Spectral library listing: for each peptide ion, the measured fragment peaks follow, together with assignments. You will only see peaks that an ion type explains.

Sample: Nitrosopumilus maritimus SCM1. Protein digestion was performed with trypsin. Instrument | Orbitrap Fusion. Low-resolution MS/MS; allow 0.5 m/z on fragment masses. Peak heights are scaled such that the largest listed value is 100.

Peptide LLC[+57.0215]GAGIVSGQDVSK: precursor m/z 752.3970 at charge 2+
(147.12, 10) [y1]
(199.20, 39) [a2]
(227.21, 19) [b2]
(234.13, 13) [y2]
(387.24, 19) [b3]
(388.23, 7) [b3 isotope]
(416.30, 12) [a4]
(431.25, 17) [y4-NH3]
(448.27, 9) [y4]
(515.30, 7) [b5]
(544.37, 14) [a6]
(572.33, 15) [b6]
(633.43, 24) [y6]
(639.31, 18) [y13++]
(685.39, 11) [b7]
(720.47, 77) [y7]
(721.35, 33) [y7 isotope]
(819.48, 100) [y8]
(820.48, 36) [y8 isotope]
(932.57, 20) [y9]
(989.60, 89) [y10]
(990.60, 35) [y10 isotope]
(1060.66, 25) [y11]
(1117.63, 67) [y12]
(1118.67, 26) [y12 isotope]
(1277.71, 35) [y13]
(1278.72, 28) [y13 isotope]
Assignment confidence: 0.99